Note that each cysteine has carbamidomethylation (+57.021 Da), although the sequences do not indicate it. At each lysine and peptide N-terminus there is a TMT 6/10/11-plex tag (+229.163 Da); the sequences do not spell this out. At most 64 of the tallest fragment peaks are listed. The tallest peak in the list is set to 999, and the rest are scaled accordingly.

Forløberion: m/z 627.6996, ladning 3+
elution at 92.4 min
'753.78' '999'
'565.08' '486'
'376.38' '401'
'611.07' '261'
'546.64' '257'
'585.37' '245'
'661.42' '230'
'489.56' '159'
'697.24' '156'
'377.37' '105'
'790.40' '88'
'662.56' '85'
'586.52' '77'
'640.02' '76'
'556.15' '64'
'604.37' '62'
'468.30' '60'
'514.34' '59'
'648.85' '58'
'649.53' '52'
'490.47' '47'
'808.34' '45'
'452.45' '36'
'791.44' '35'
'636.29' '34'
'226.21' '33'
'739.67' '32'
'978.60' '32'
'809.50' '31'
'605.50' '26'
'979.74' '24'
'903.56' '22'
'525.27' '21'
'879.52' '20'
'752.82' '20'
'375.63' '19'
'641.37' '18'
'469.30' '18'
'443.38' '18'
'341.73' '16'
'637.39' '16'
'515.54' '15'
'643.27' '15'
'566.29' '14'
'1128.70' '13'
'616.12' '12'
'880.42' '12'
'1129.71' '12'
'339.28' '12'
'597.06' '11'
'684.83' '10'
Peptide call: AAAAAPAPQLEGDIK (secure, 99%)
PTMs: only the fixed ones
Molecular formula: C78[13C]8H143N19[15N]2O25
Explained intensity: 83%
Taxon: Paratrimastix pyriformis
Peptide ends: one end was not made by the enzyme
Annotation: 376.38 y1 | 452.45 y6(2+) | 489.56 y2 | 490.47 y2 13C | 514.34 b4 | 515.54 b4 13C | 546.64 b10(2+) | 565.08 y8(2+) | 585.37 b5 | 586.52 b5 13C | 604.37 y3 | 605.50 y3 13C | 611.07 b11(2+) | 648.85 y10(2+) | 661.42 y4 | 662.56 y4 13C | 697.24 b13(2+) | 753.78 b14(2+) | 790.40 y5 | 791.44 y5 13C | 903.56 y6 | 978.60 b9 | 979.74 b9 13C | 1128.70 y8

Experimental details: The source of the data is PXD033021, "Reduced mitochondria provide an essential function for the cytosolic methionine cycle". Taxon: Paratrimastix pyriformis. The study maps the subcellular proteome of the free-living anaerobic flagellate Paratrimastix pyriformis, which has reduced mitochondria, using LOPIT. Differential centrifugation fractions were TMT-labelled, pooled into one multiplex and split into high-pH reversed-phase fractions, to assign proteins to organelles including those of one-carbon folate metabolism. Sample details: material: cells; tmt channels: differential centrifugation subcellular fractions (LOPIT). For digestion, trypsin was used. Spectra were recorded on Orbitrap Fusion using CID fragmentation. Fragment tolerance: 0.5 m/z.